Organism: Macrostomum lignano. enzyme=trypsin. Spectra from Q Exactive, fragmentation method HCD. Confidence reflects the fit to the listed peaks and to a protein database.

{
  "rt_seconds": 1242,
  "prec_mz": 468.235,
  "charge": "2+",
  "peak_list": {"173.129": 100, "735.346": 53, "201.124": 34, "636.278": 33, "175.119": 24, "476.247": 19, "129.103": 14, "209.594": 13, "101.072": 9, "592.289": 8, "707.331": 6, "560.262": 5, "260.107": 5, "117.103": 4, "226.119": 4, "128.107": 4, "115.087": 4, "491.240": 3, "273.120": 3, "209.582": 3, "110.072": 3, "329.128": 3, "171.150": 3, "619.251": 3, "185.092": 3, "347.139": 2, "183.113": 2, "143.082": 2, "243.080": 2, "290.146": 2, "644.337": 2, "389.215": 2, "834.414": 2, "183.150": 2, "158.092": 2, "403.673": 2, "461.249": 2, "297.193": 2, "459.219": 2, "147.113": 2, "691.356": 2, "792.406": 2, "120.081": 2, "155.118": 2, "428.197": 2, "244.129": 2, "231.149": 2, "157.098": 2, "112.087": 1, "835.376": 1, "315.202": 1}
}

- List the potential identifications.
  TVVC[Carbamidomethyl]SVDR - confident, 99%

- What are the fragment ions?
  112.087 [imm(R-NH3)], 158.092 [y1-NH3], 173.129 [a2], 175.119 [y1], 183.113 [b2-H2O], 201.124 [b2], 260.107 [internal-VC[Carbamidomethyl]], 273.120 [y2-NH3], 290.146 [y2], 329.128 [internal-VC[Carbamidomethyl]S-H2O], 347.139 [internal-VC[Carbamidomethyl]S], 389.215 [y3], 459.219 [y4-NH3], 476.247 [y4], 619.251 [y5-NH3], 636.278 [y5], 735.346 [y6], 834.414 [y7]

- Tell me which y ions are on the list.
  y1, y2, y3, y4, y5, y6 and y7.

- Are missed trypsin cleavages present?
  No missed cleavages.